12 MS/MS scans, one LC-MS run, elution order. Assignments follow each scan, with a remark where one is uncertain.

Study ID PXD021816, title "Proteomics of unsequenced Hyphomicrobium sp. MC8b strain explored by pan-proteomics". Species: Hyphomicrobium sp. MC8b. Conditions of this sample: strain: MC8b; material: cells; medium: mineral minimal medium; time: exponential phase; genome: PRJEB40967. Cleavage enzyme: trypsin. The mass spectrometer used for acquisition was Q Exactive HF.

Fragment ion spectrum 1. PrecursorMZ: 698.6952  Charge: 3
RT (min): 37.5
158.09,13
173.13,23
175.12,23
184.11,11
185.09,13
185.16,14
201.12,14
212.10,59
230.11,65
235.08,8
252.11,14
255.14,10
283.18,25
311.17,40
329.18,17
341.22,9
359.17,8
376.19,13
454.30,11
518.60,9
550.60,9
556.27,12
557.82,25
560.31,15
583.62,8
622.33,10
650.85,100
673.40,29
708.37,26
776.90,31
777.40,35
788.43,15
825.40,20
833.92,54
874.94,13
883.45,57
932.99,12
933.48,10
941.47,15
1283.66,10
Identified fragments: 175.12 [y1 +R], 376.19 [y4 +SGG], 560.31 [y6 +AI], 673.40 [y7 +I], 788.43 [y8 +D], 557.82 [y11++ +GVR(me)], 650.85 [y13++ +GE], 708.37 [y14++ +D], 776.90 [y15++ +H], 833.92 [y16++ +N], 883.45 [y17++ +V], 932.99 [y18++ +V], 622.33 [y18+++], 230.11 [b3 +GAT], 329.18 [b4 +V], 158.09 [y1-NH3], 359.17 [y4-NH3], 1283.66 [y13-NH3], 825.40 [y16-NH3++], 874.94 [y17-NH3++], 212.10 [b3-H2O], 311.17 [b4-H2O], 173.13 [internal TV-CO], 201.12 [internal TV], 252.11 [internal NH], 777.40 [y15++ isotope]
Candidates:
- GATVVNHDGEGVR(me)DIAISGGR 70%
- GATVVNHDGEGVRD(me)IAISGGR 10%
- other 20%
The doubt is over which residue is modified.

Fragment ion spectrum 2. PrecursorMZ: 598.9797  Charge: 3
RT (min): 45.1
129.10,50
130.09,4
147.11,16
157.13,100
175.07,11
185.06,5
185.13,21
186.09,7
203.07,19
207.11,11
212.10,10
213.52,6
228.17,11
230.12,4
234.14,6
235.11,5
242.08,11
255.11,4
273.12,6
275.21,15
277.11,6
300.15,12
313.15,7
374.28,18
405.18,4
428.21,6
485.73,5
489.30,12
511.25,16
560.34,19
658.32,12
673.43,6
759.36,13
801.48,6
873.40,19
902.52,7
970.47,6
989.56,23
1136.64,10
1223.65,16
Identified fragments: 147.11 [y1 +K], 275.21 [y2 +K], 374.28 [y3 +V], 489.30 [y4 +D], 560.34 [y5 +A], 673.43 [y6 +L], 801.48 [y7 +Q], 185.13 [b2 +AL], 300.15 [b3 +D], 129.10 [y1-H2O], 130.09 [y1-NH3], 157.13 [a2], 175.07 [internal DS-CO], 185.06 [internal DS-H2O], 186.09 [internal GQ], 203.07 [internal DS], 228.17 [internal VK], 255.11 [internal SGQ-H2O], 273.12 [internal SGQ], 428.21 [internal QLAD]
Candidates:
- ALDSGQNFASQLADVKK as its M+3 isotope 40%
- ALDSGQN(deam)FASQLADVKK as its M+2 isotope 40%
- ALDSGQ(deam)NFASQLADVKK as its M+2 isotope 5%
A deamidated peptide is hard to tell from a heavier isotope of the unmodified one.

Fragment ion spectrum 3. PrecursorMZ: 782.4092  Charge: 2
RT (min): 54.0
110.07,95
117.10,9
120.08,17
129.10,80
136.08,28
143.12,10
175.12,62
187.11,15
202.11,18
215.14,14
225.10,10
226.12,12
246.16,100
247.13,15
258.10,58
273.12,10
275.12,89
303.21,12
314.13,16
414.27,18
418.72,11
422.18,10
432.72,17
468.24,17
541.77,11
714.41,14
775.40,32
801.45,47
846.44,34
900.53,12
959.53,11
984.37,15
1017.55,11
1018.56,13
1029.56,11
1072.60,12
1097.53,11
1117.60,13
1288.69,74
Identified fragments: 175.12 [y1 +R], 246.16 [y2 +A], 775.40 [y7], 846.44 [y8 +A], 959.53 [y9 +L], 1072.60 [y10 +L], 1288.69 [y12 +SE], 275.12 [b2 +HH], 247.13 [a2], 225.10 [internal HS], 110.07 [immonium H], 120.08 [immonium F]
Candidates:
- HHSELLAPFGLDAR as its M+1 isotope 99%
Cleavages seen: 7 of 13 | Residues whose order the peaks leave open: S3-E4, P8-D12

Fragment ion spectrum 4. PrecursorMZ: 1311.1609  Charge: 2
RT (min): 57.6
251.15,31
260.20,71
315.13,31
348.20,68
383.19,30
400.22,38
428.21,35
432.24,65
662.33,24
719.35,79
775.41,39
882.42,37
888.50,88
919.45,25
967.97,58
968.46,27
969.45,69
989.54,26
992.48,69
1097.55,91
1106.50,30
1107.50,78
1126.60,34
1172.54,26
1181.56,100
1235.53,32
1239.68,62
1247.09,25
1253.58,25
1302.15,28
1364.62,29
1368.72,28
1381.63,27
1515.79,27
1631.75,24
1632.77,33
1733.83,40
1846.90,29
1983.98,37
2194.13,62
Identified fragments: 260.20 [y2 +LK], 432.24 [y4 +GD], 662.33 [y6 +TE], 719.35 [y7 +G], 882.42 [y8 +Y], 969.45 [y9 +S], 1106.50 [y10 +H], 1253.58 [y11 +F], 1632.77 [y14 +HIQ(deam)], 1733.83 [y15 +T], 1846.90 [y16 +L], 1983.98 [y17 +H], 992.48 [y17++], 2194.13 [y19 +PI], 1097.55 [y19++], 315.13 [b4], 428.21 [b5 +L], 775.41 [b8 +PIH], 888.50 [b9 +L], 989.54 [b10 +T], 1126.60 [b11 +H], 1239.68 [b12 +I], 1368.72 [b13 +Q(deam)], 1515.79 [b14 +F], 1181.56 [b22++], 1364.62 [y12-H2O], 1172.54 [b22-H2O++], 400.22 [a5], 1302.15 [precursor-H2O++], 251.15 [internal IH], 348.20 [internal PIH]
Candidates:
- GAEGLPIHLTHIQ(deam)FHSYGTEGDLK 95%
Cleavages seen: 16 of 23 | Residues whose order the peaks leave open: G1-G4, P6-I7, T19-E20, G21-D22, L23-K24

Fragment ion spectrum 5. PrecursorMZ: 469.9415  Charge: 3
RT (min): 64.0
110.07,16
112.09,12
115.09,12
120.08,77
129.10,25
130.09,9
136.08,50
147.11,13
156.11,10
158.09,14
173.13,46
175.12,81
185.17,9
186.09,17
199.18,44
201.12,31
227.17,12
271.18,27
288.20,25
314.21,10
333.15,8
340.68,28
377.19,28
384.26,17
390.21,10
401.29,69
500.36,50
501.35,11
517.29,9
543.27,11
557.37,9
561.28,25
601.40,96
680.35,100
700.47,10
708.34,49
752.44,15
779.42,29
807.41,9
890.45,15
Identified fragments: 175.12 [y1 +R], 288.20 [y2 +L], 401.29 [y3 +L], 500.36 [y4 +V], 601.40 [y5 +T], 700.47 [y6 +V], 377.19 [b3 +YGR], 561.28 [b5 +P(ox)A], 708.34 [b6 +F], 807.41 [b7 +V], 158.09 [y1-NH3], 271.18 [y2-NH3], 384.26 [y3-NH3], 543.27 [b5-H2O], 890.45 [b8-H2O], 680.35 [a6], 779.42 [a7], 173.13 [internal VT-CO], 199.18 [internal LL-CO], 201.12 [internal VT], 227.17 [internal LL], 314.21 [internal TVL], 112.09 [immonium R-NH3], 120.08 [immonium F], 136.08 [immonium Y]
Candidates:
- YGRP(ox)AFVTVLLR 75%
- other 25%

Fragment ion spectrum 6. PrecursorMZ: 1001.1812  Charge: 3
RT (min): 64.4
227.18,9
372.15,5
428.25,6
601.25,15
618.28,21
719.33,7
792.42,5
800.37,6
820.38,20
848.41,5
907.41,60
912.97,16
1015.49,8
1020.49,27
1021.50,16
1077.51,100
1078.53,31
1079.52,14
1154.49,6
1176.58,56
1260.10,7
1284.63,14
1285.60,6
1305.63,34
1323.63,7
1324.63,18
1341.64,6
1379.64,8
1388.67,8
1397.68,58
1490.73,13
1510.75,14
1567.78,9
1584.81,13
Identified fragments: 618.28 [y4], 719.33 [y5 +T], 820.38 [y6 +T], 907.41 [y7 +S], 1020.49 [y8 +L], 1077.51 [y9 +G], 1176.58 [y10 +V], 1305.63 [y11 +E], 1490.73 [y13 +GK], 1323.63 [y23++], 227.18 [b2 +IL], 1015.49 [b8], 1397.68 [b12], 1510.75 [b13 +I], 1567.78 [b14 +G], 912.97 [b16++ +KE], 601.25 [y4-NH3], 372.15 [internal QQD], 428.25 [internal IGKE]
Candidates:
- ILQQDC(cam)TRPVADIGKEVGLSTTPC(cam)WR as its M+1 isotope 90%
Cleavages seen: 14 of 25 | Residues whose order the peaks leave open: Q4-R8, P9-D12, P23-R26

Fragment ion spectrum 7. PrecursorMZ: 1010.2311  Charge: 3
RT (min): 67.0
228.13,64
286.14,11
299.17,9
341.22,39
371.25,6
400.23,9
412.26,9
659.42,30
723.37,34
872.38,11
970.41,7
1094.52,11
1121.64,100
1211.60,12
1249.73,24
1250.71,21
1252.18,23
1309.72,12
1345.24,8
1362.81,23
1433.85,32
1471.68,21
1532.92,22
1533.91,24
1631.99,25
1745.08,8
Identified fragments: nothing assigned
Candidates: unknown

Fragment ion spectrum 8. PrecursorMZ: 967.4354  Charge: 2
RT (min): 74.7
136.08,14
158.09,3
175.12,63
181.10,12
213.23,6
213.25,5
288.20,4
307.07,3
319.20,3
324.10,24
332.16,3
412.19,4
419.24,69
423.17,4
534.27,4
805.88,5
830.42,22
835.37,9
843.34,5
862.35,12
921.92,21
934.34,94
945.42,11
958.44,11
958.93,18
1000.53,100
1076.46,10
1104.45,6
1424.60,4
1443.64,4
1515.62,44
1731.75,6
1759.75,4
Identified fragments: 175.12 [y1 +R], 288.20 [y2 +I], 419.24 [y3 +M], 534.27 [y4 +D], 830.42 [y7 +PAQ], 1000.53 [y9 +GI], 805.88 [y14++], 324.10 [b2 +YC(cam)], 423.17 [b3 +V], 934.34 [b7], 1104.45 [b9 +GI], 1515.62 [b13], 1759.75 [b15 +MI], 158.09 [y1-NH3], 1731.75 [a15], 958.44 [precursor-H2O++], 958.93 [precursor-NH3++], 412.19 [internal PAQD], 136.08 [immonium Y]
Candidates:
- YC(cam)VC(cam)ITDGIPAQDMIR plus a sodium ion in place of a proton (+21.982 Da), site not determined 90%

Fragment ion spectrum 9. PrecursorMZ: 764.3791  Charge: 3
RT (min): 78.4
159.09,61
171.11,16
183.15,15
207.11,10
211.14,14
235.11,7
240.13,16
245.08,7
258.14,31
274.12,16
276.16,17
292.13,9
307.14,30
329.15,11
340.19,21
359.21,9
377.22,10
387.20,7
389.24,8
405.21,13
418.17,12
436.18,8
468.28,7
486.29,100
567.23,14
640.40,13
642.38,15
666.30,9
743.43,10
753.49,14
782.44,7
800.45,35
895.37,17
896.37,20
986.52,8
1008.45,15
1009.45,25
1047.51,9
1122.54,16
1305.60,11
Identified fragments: 276.16 [y2 +EK], 389.24 [y3 +L], 486.29 [y4 +P], 642.38 [y6 +GV], 743.43 [y7 +T], 800.45 [y8 +G], 258.14 [y2-H2O], 468.28 [y4-H2O], 782.44 [y8-H2O], 207.11 [b4-NH3++], 377.22 [b7-H2O++], 171.11 [internal GL], 183.15 [internal PL-CO], 211.14 [internal PL], 245.08 [internal DE], 274.12 [internal LC(cam)], 340.19 [internal PLE], 159.09 [immonium W]
Candidates:
- MGLKVELC(cam)DEEWGTGVPLEK as its M+1 isotope 90%
Cleavages seen: 6 of 19 | Residues whose order the peaks leave open: M1-W12, G15-V16, E19-K20

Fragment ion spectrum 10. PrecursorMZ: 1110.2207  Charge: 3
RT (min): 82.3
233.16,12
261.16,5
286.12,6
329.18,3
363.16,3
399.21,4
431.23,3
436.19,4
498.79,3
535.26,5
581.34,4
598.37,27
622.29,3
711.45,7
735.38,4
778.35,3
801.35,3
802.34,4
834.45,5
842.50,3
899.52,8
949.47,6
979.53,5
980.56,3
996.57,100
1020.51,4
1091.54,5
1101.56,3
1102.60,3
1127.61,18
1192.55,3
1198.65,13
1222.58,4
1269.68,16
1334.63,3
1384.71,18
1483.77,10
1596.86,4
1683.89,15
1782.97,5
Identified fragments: 598.37 [y5], 711.45 [y6 +L], 899.52 [y8 +GM], 996.57 [y9 +P], 498.79 [y9++], 1127.61 [y10 +M], 1198.65 [y11 +A], 1269.68 [y12 +A], 1384.71 [y13 +D], 1483.77 [y14 +V], 1596.86 [y15 +L], 1683.89 [y16 +S], 1782.97 [y17 +V], 261.16 [b2 +LF], 581.34 [y5-NH3], 979.53 [y9-NH3], 1101.56 [y21-NH3++], 233.16 [a2], 286.12 [internal MPG], 399.21 [internal PGML]
Candidates:
- LFSGSSTGFGAPPN(deam)SHVSLVDAAMPGMLPVINR as its M+1 isotope 80%
- LFSGSSTGFGAPPNSHVSLVDAAMPGMLPVINR as its M+2 isotope 10%
A deamidated peptide is hard to tell from a heavier isotope of the unmodified one.

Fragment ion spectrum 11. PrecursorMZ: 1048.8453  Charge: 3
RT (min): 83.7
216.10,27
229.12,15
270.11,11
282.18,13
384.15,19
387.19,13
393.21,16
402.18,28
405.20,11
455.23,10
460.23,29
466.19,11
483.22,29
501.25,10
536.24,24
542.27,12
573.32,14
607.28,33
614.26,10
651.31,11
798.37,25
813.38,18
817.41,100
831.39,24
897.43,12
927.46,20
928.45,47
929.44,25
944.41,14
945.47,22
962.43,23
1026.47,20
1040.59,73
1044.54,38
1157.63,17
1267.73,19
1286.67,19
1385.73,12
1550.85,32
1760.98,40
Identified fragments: 405.20 [y3 +EEK], 536.24 [y4 +M], 607.28 [y5 +A], 817.41 [y7 +PI], 945.47 [y8 +Q], 1044.54 [y9 +V], 1157.63 [y10 +L], 1286.67 [y11 +E], 1385.73 [y12 +V], 831.39 [b8], 962.43 [b9 +M], 387.19 [y3-H2O], 927.46 [y8-H2O], 928.45 [y8-NH3], 813.38 [b8-H2O], 229.12 [internal VT(fo)], 270.11 [internal PGD], 282.18 [internal PIA], 384.15 [internal PGDN], 483.22 [internal PGDNV], 542.27 [internal PIAME]
Candidates:
- LAEGTEMVMPGDNVSVT(fo)VELVQPIAMEEK 25%
- LAEGTEMVMPGDNVS(fo)VTVELVQPIAMEEK 15%
- other 60%
The doubt is over which residue is modified.

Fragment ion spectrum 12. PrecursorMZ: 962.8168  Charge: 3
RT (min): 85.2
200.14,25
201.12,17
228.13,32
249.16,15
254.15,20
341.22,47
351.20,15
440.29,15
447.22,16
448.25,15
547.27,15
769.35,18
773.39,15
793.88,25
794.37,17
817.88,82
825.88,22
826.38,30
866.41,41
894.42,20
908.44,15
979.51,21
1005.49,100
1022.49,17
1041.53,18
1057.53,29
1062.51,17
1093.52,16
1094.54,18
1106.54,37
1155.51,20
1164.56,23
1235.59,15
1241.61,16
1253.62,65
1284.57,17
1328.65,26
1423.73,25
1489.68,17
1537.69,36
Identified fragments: nothing assigned
Candidates: unassigned